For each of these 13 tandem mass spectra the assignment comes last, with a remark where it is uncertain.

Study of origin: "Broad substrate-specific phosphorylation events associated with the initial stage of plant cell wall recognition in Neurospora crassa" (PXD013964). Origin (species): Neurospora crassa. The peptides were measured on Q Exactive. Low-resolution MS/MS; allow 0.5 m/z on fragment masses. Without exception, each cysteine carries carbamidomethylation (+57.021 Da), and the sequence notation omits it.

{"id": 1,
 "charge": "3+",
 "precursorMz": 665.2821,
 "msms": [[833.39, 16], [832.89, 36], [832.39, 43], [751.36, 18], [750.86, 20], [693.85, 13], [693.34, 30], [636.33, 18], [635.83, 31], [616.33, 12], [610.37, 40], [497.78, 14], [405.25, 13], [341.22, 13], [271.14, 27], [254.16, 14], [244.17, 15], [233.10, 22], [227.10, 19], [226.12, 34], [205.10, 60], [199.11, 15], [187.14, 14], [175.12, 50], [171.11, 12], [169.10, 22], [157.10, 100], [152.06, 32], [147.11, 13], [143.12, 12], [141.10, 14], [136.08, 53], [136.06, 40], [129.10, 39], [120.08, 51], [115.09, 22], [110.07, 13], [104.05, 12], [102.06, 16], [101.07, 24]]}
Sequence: no confident match
Neutral mass: 1992.824 Da

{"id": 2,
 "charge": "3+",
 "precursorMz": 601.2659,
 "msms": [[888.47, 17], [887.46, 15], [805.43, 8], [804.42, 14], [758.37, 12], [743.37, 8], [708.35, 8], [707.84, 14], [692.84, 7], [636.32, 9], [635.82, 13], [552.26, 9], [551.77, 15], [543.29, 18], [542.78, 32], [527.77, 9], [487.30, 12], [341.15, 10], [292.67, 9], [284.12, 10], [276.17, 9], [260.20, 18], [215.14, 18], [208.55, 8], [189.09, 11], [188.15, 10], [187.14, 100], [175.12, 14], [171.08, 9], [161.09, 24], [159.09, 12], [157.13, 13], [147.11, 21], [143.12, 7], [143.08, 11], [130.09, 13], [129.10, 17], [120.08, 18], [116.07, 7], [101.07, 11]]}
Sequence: TSTGSWGAIGSDRPS(ph)SR
Probability correct: 60%
Other contenders: TSTGSWGAIGSDRPSS(ph)R 20%; TSTGSWGAIGS(ph)DRPSSR 15%
Localization is not certain.
Neutral mass: 1800.776 Da
Identified fragments (top candidate): y1-H2O = 157.13 | immonium W = 159.09 | a2 = 161.09 | b2-H2O = 171.08 | y1 = 175.12 | b2 = 189.09 | y5-H3PO4²⁺ = 292.67 | y9²⁺ = 527.77 | y11-H3PO4²⁺ = 542.78 | b12-H2O²⁺ = 551.77 | y12-H3PO4²⁺ = 635.82 | y14-H3PO4²⁺ = 707.84 | y15-H3PO4²⁺ = 758.37

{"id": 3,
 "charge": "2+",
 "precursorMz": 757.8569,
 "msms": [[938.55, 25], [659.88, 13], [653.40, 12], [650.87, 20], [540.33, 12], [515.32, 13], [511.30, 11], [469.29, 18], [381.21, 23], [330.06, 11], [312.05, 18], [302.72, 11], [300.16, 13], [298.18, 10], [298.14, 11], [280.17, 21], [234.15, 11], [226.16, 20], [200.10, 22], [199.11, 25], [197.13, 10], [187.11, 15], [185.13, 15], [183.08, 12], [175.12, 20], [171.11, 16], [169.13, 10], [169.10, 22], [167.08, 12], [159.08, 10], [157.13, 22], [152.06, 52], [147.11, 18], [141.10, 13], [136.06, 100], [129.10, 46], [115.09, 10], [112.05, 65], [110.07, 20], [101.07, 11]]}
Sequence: TPVT(ph)PTSIAPS(ph)RK
Probability correct: 90%
Elemental formula: C59H105N17O25P2 | Calculated mass: 1513.6943 Da | Neutral mass: 1513.699 Da | Residues the ladder does not order: T1-P2, T4-R12
Identified fragments: y1-H2O = 129.10 | y1 = 147.11 | a2 = 171.11 | b2 = 199.11 | b3-H2O = 280.17 | b3 = 298.14 | b4-H3PO4 = 381.21 | y4-H3PO4 = 469.29 | y5-H3PO4 = 540.33 | y6-H3PO4 = 653.40 | y9-H3PO4 = 938.55

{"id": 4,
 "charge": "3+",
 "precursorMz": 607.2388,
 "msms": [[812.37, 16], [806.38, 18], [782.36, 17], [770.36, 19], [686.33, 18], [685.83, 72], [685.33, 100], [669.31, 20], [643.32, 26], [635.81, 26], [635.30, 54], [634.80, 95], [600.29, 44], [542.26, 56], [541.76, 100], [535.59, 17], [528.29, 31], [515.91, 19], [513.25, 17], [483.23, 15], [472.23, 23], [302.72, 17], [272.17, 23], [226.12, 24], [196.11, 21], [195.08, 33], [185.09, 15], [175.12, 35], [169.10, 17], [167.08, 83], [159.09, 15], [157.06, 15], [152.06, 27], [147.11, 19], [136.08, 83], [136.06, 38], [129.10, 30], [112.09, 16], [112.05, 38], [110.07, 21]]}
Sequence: no confident match
Neutral mass: 1818.695 Da

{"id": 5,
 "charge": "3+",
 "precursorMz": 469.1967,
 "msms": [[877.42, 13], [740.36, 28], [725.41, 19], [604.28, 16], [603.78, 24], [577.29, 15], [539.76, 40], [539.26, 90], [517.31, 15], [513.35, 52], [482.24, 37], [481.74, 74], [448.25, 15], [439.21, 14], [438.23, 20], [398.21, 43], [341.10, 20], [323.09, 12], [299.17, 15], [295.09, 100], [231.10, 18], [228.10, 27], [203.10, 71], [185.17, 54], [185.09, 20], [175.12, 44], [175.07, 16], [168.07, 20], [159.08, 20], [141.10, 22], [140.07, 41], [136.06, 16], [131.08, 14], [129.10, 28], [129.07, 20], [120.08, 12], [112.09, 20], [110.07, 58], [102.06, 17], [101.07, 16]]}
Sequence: TEDSSSFRPGS(ph)R
Probability correct: 80%
Other contenders: TEDSS(ph)SFRPGSR 15%; TEDSSS(ph)FRPGSR 5%
Localization is not certain.
Neutral mass: 1404.568 Da
Identified fragments (top candidate): immonium F = 120.08 | y1 = 175.12 | a2 = 203.10 | b2 = 231.10 | b6-H2O²⁺ = 295.09 | y4-H3PO4 = 398.21 | y8-H3PO4²⁺ = 438.23 | y9-H3PO4²⁺ = 481.74 | y10-H3PO4²⁺ = 539.26 | y11-H3PO4²⁺ = 603.78

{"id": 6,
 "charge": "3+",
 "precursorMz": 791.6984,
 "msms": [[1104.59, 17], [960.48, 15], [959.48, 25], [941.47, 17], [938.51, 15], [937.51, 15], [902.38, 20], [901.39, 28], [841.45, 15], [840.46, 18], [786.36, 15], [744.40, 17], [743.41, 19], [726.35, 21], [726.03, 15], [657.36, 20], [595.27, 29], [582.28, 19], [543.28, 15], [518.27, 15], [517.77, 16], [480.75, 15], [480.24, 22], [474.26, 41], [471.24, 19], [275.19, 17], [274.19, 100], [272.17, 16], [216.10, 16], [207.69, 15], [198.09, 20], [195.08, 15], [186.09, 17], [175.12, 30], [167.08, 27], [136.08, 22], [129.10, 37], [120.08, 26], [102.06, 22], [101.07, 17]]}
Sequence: unidentified
Neutral mass: 2372.073 Da

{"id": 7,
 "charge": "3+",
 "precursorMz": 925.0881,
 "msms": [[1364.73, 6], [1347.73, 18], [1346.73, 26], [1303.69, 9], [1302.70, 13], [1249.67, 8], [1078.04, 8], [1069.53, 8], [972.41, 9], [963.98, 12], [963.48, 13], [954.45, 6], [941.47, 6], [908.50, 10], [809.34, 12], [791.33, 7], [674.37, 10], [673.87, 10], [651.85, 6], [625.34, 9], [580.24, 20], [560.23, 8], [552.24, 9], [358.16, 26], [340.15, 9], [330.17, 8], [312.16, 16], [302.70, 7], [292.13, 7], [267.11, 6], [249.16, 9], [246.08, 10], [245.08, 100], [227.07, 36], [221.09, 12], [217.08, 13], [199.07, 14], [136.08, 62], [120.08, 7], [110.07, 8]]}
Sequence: unknown
Neutral mass: 2772.242 Da

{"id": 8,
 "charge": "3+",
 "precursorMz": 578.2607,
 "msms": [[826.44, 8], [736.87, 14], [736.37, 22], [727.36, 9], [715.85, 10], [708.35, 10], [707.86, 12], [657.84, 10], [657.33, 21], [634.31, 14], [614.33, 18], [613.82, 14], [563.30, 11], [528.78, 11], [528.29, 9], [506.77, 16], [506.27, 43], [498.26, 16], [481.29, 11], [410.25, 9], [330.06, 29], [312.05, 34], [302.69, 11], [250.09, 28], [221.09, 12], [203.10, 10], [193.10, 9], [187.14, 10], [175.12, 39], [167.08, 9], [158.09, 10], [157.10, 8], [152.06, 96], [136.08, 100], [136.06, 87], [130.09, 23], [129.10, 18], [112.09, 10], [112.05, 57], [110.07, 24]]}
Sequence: YGTSTNPASRPSTAS(ph)R
Probability correct: 50%
Other contenders: YGTSTNPASRPS(ph)TASR 20%; YGTSTNPASRPST(ph)ASR 20%; YGTSTNPAS(ph)RPSTASR 10%
Localization is not certain.
Neutral mass: 1731.760 Da
Identified fragments (top candidate): immonium Y = 136.08 | y1-H2O = 157.10 | y1-NH3 or y3-H3PO4²⁺ = 158.09 | y1 = 175.12 | a2 = 193.10 | b2-H2O = 203.10 | b2 = 221.09 | y9²⁺ = 506.77 | y11-H3PO4²⁺ = 563.30 | y12-H3PO4²⁺ = 613.82 | y13-H3PO4²⁺ = 657.33 | y14-H3PO4²⁺ = 707.86 | y15-H3PO4²⁺ = 736.37

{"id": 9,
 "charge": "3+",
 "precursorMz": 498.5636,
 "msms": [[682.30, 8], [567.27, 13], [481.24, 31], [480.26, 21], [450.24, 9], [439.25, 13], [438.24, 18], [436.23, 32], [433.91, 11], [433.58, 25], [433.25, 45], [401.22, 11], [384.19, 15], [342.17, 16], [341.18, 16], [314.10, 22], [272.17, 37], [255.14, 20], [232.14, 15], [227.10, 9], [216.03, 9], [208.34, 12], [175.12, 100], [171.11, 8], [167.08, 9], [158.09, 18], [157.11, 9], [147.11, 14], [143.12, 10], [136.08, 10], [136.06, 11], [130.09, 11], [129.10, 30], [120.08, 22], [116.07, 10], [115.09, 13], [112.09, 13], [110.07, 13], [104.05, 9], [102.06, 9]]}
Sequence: unidentified
Neutral mass: 1492.669 Da

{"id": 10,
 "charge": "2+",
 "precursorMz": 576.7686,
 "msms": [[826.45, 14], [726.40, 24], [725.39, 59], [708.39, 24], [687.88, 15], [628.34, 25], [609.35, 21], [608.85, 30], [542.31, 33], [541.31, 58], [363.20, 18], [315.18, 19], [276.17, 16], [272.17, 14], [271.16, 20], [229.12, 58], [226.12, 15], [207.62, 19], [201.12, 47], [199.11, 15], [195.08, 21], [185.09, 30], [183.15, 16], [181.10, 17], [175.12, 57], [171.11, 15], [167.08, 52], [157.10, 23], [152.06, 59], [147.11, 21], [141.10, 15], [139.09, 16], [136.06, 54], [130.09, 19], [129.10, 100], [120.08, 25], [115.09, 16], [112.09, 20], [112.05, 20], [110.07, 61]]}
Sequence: VETPSPS(ph)ISR
Probability correct: 40%
Other contenders: VETPSPSIS(ph)R 35%; VETPS(ph)PSISR 25%
Localization is not certain.
Neutral mass: 1151.523 Da
Identified fragments (top candidate): y1-H2O = 157.10 | y1 = 175.12 | a2 = 201.12 | b2 = 229.12 | y5-H3PO4²⁺ = 271.16 | y5-H3PO4 = 541.31 | y6-H3PO4 = 628.34 | y6-H2O = 708.39 | y7-H3PO4 = 725.39 | y8-H3PO4 = 826.45

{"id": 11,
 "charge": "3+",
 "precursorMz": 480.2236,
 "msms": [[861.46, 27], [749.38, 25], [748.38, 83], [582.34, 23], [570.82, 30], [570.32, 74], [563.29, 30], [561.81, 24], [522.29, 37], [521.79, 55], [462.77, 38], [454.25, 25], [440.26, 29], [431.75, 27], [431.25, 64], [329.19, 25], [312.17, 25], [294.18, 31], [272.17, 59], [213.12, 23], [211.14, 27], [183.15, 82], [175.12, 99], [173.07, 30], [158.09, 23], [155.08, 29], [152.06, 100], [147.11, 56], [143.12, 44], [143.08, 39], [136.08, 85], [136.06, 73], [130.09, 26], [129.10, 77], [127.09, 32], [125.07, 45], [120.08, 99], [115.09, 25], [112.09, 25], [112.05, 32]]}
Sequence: KGNPT(ph)IIVGS(ph)HR
Probability correct: 98%
Elemental formula: C55H97N19O22P2 | Calculated mass: 1437.6531 Da | Neutral mass: 1437.649 Da | Residues the ladder does not order: K1-N3, I7-S10
Identified fragments: a2 or y1-NH3 = 158.09 | y1 = 175.12 | a3 = 272.17 | y2-H2O = 294.18 | y2 = 312.17 | y7²⁺ = 431.25 | y8²⁺ = 521.79 | y9²⁺ = 570.32 | y6 = 748.38 | y6 M+1 = 749.38 | y7 = 861.46

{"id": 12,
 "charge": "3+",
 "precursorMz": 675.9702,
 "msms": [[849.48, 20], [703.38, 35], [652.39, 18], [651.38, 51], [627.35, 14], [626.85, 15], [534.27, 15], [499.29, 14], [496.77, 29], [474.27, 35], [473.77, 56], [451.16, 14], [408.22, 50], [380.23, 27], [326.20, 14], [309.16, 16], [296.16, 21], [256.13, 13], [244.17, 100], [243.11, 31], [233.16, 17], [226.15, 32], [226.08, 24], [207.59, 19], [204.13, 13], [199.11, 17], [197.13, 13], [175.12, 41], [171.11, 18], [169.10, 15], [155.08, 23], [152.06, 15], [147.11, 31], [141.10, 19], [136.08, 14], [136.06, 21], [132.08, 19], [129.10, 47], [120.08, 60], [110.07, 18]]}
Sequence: SRS(ph)GGGAPRSSDRGNSNQR
Probability correct: 25%
Other contenders: SRSGGGAPRSS(ph)DRGNSNQR 25%; SRSGGGAPRS(ph)SDRGNSNQR 20%; SRSGGGAPRSSDRGNS(ph)NQR 15%; anything else 15%
Localization is not certain.
Neutral mass: 2024.889 Da
Identified fragments (top candidate): y2²⁺ = 152.06 | y1 = 175.12 | b2-H2O = 226.15 | b6-H3PO4²⁺ = 243.11 | b2 = 244.17 | b4-NH3 or b13³⁺ = 451.16 | y8²⁺ = 473.77 | b13-H3PO4²⁺ = 627.35

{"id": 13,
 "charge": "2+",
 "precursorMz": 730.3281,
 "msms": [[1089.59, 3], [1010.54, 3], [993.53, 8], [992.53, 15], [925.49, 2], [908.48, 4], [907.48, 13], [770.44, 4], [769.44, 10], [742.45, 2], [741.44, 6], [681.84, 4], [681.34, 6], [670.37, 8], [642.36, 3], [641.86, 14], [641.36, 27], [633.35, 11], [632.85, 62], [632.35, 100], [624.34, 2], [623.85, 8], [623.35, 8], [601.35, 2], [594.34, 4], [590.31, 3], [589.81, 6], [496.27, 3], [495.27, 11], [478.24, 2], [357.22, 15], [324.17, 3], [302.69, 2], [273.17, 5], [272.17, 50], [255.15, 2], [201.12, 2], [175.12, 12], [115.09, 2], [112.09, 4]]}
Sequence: ISRPFS(ph)VPGS(ph)PR
Probability correct: 95%
Other contenders: IS(ph)RPFSVPGS(ph)PR 5%
Localization is not certain.
Elemental formula: C58H96N18O22P2 | Calculated mass: 1458.6422 Da | Neutral mass: 1458.642 Da | Residues the ladder does not order: I1-S2, P4-F5, S6-S10
Identified fragments (top candidate): y1 = 175.12 | b2 = 201.12 | y2-NH3 = 255.15 | y2 = 272.17 | b3 = 357.22 | y4-H2O = 478.24 | y5-H3PO4 = 495.27 | y6-H3PO4 = 594.34 | b5 = 601.35 | b6-H3PO4 = 670.37 | b7-H3PO4 = 769.44 | b7-H3PO4 M+1 = 770.44